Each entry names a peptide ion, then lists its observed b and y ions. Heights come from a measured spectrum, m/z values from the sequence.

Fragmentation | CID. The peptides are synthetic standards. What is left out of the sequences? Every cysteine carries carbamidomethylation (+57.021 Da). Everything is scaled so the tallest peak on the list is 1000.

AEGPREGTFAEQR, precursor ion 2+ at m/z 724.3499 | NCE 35
258.108	4 <b3>
303.178	201 <y2>
320.656	1 <b6^2>
349.167	4 <b7^2>
376.190	3 <y6^2>
404.701	2 <y7^2>
432.220	16 <y3>
469.222	6 <y8^2>
473.225	5 <b9^2>
503.257	18 <y4>
508.743	5 <b10^2>
511.262	9 <b5>
573.265	8 <b11^2>
595.799	6 <y10^2>
624.310	1000 <y11^2>
637.294	17 <b12^2>
640.305	41 <b6>
650.326	36 <y5>
697.326	29 <b7>
751.373	13 <y6>
798.374	9 <b8>
808.395	111 <y7>
937.437	46 <y8>
945.442	82 <b9>
1016.480	45 <b10>
1145.522	289 <b11>
1190.591	1 <y10>
1273.581	43 <b12>

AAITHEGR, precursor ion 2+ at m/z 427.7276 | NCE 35
143.081	40 <b2>
175.119	191 <y1>
232.140	194 <y2>
249.625	106 <y4^2>
256.166	157 <b3>
300.148	379 <y5^2>
312.161	94 <b6^2>
340.672	48 <b7^2>
356.690	1000 <y6^2>
361.183	263 <y3>
392.209	450 <y7^2>
494.272	99 <b5>
498.242	514 <y4>
599.290	712 <y5>
623.315	128 <b6>
680.336	43 <b7>
712.374	174 <y6>
783.411	28 <y7>

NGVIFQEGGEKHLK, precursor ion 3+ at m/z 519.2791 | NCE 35
147.113	1 <y1>
172.072	15 <b2>
199.132	3 <y3^2>
260.197	12 <y2>
263.179	3 <y4^2>
271.140	181 <b3>
356.211	5 <y6^2>
384.224	43 <b4>
384.722	43 <y7^2>
397.256	8 <y3>
449.243	6 <y8^2>
513.272	266 <y9^2>
525.351	1 <y4>
531.293	4 <b5>
580.291	3 <b11^2>
586.807	315 <y10^2>
643.349	1000 <y11^2>
648.820	29 <b12^2>
654.393	1 <y5>
659.351	1 <b6>
692.883	124 <y12^2>
705.362	13 <b13^2>
711.415	1 <y6>
721.394	50 <y13^2>
768.436	3 <y7>
788.394	6 <b7>
845.415	1 <b8>
897.479	1 <y8>
1025.537	1 <y9>